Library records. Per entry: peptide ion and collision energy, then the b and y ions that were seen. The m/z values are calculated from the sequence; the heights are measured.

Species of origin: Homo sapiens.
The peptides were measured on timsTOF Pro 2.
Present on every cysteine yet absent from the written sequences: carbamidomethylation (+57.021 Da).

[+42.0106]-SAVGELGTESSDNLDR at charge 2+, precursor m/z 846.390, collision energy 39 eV
357.177 | 0.875 (b4)
486.219 | 0.156 (b5)
632.300 | 0.688 (y5)
656.325 | 1.000 (b7)
757.373 | 0.375 (b8)
935.406 | 0.359 (y8)
1036.454 | 0.922 (y9)
1093.476 | 0.500 (y10)

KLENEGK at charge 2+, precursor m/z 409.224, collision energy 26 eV
204.134 | 0.274 (y2)
333.177 | 0.288 (y3)
371.229 | 0.186 (b3)
447.220 | 0.395 (y4)
485.272 | 0.121 (b4)
576.262 | 0.768 (y5)
614.314 | 0.121 (b5)
671.336 | 0.423 (b6)
689.346 | 1.000 (y6)

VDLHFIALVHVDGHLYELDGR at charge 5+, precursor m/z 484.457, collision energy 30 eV
465.246 | 0.162 (b4)
589.294 | 0.323 (y5)
705.842 | 1.000 (y12^2)
708.885 | 0.794 (b13^2)
752.357 | 0.338 (y6)
796.435 | 0.147 (b7)
865.441 | 0.338 (y7)
909.519 | 0.441 (b8)

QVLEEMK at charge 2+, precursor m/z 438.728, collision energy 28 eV
278.153 | 0.405 (y2)
341.218 | 0.256 (b3)
407.196 | 0.405 (y3)
470.261 | 0.174 (b4)
536.238 | 1.000 (y4)
649.323 | 0.859 (y5)
730.344 | 0.256 (b6)
748.391 | 0.190 (y6)

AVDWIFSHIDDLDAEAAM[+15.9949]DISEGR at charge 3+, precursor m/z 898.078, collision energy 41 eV
232.140 | 0.629 (y2)
286.140 | 0.605 (b3)
361.183 | 0.476 (y3)
447.703 | 0.508 (y8^2)
448.215 | 1.000 (y4)
472.219 | 0.460 (b4)
483.221 | 0.750 (y9^2)
547.743 | 0.387 (y10^2)
561.299 | 0.557 (y5)
585.303 | 0.411 (b5)
592.790 | 0.419 (b10^2)
640.775 | 0.379 (y12^2)
650.304 | 0.371 (b11^2)
676.326 | 0.629 (y6)
706.846 | 0.436 (b12^2)
732.372 | 0.097 (b6)
754.830 | 0.492 (y14^2)
764.359 | 0.589 (b13^2)
799.878 | 0.226 (b14^2)
819.404 | 0.419 (b7)
823.361 | 0.903 (y7)
864.399 | 0.379 (b15^2)
868.886 | 0.226 (y16^2)
894.399 | 0.605 (y8)
899.918 | 0.484 (b16^2)
935.436 | 0.290 (b17^2)
937.415 | 0.097 (y17^2)
965.436 | 0.863 (y9)
1054.465 | 0.250 (y19^2)
1069.547 | 0.177 (b9)
1094.478 | 0.314 (y10)
1111.008 | 0.371 (y20^2)
1165.515 | 0.097 (y11)
1166.526 | 0.089 (b21^2)
1299.600 | 0.185 (b11)
1412.684 | 0.081 (b12)

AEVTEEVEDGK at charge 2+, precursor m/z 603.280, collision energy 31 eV
201.087 | 0.358 (b2)
300.155 | 0.675 (b3)
319.161 | 0.377 (y3)
401.203 | 0.762 (b4)
448.204 | 0.397 (y4)
530.246 | 0.166 (b5)
547.272 | 0.305 (y5)
659.288 | 0.245 (b6)
676.315 | 0.530 (y6)
805.357 | 0.258 (y7)
906.405 | 1.000 (y8)
1005.474 | 0.066 (y9)
1059.448 | 0.146 (b10)

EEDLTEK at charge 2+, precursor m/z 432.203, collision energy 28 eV
276.155 | 0.660 (y2)
374.119 | 0.464 (b3)
377.203 | 1.000 (y3)
490.287 | 0.670 (y4)
588.251 | 0.402 (b5)
605.314 | 0.752 (y5)
734.357 | 0.351 (y6)

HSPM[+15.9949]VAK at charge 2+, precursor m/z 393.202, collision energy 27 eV
218.150 | 0.714 (y2)
225.098 | 1.000 (b2)
317.218 | 0.556 (y3)
464.254 | 0.428 (y4)
469.186 | 0.714 (b4)
561.307 | 0.603 (y5)
568.255 | 0.683 (b5)
648.339 | 0.460 (y6)

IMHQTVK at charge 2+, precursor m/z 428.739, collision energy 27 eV
347.229 | 0.614 (y3)
382.191 | 0.268 (b3)
475.287 | 0.488 (y4)
510.249 | 0.181 (b4)
611.297 | 0.268 (b5)
612.346 | 1.000 (y5)
710.365 | 0.087 (b6)
743.387 | 0.614 (y6)

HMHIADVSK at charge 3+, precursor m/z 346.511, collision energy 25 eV
234.145 | 0.351 (y2)
260.128 | 0.418 (b4^2)
269.107 | 0.440 (b2)
333.213 | 0.291 (y3)
353.160 | 0.478 (b6^2)
406.166 | 1.000 (b3)
448.240 | 0.485 (y4)
519.250 | 0.209 (b4)
519.277 | 0.336 (y5)
590.287 | 0.164 (b5)
632.361 | 0.090 (y6)
705.314 | 0.082 (b6)
804.382 | 0.082 (b7)

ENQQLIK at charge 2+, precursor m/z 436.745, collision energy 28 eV
244.093 | 0.523 (b2)
260.197 | 0.582 (y2)
373.281 | 0.721 (y3)
500.210 | 0.256 (b4)
501.340 | 1.000 (y4)
613.294 | 0.256 (b5)
629.398 | 0.128 (y5)
743.441 | 0.128 (y6)

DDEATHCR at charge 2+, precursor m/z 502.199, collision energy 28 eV
335.150 | 0.767 (y2)
360.104 | 0.383 (b3)
472.209 | 1.000 (y3)
573.256 | 0.833 (y4)
644.293 | 0.367 (y5)
773.336 | 0.550 (y6)

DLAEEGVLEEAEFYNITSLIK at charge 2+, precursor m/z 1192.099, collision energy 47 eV
229.118 | 0.347 (b2)
300.155 | 0.547 (b3)
429.198 | 0.480 (b4)
460.313 | 1.000 (y4)
558.241 | 0.347 (b5)
561.361 | 0.600 (y5)
674.445 | 0.347 (y6)
714.330 | 0.560 (b7)
788.488 | 0.600 (y7)
827.415 | 0.333 (b8)
951.551 | 0.640 (y8)
1085.500 | 0.160 (b10)
1156.537 | 0.147 (b11)

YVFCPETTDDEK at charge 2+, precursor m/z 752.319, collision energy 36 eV
263.139 | 0.553 (b2)
276.155 | 0.532 (y2)
391.182 | 0.575 (y3)
410.207 | 0.234 (b3)
506.209 | 0.415 (y4)
570.238 | 0.936 (b4)
607.257 | 0.223 (y5)
708.305 | 0.128 (y6)
796.333 | 0.245 (b6)
837.347 | 0.223 (y7)
934.400 | 1.000 (y8)
1094.431 | 0.128 (y9)
1241.499 | 0.117 (y10)